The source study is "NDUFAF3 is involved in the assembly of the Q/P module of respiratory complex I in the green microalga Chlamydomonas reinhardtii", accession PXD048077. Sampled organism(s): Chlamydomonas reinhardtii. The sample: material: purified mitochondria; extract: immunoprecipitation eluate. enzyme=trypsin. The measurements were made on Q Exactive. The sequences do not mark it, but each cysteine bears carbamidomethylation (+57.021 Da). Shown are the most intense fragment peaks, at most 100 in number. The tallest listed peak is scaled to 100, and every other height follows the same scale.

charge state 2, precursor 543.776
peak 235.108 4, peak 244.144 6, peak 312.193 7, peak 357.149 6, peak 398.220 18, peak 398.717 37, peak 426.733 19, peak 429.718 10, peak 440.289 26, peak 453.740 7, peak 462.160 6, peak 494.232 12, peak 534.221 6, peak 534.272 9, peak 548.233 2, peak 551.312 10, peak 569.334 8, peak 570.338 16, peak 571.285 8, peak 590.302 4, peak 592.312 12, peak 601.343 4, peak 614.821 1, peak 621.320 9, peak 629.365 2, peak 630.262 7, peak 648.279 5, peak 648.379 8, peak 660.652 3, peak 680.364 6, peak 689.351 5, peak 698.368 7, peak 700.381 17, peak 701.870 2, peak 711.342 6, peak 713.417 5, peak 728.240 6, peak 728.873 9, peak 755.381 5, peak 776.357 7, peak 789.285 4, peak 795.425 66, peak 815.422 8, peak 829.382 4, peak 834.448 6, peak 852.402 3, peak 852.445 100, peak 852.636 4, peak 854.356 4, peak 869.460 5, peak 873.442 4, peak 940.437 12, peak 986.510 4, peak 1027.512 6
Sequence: SFGPEEPPVK [99%]
Mods: none | Theoretical neutral mass: 1085.5393 Da | Intensity explained: 49% | Cleavages seen: 6 of 9 | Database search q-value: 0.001 | Neutral mass: 1085.537 Da | Residues the ladder does not order: S1-F2, P7-V9
Annotated peaks: b2 = 235.108 | y7(2+) = 398.220 | y8(2+) = 426.733 | y4 = 440.289 | y5-H2O = 551.312 | y5 = 569.334 | y6-H2O = 680.364 | y6 = 698.368 | y7 = 795.425 | y8-H2O = 834.448 | y8 = 852.445 | b9 = 940.437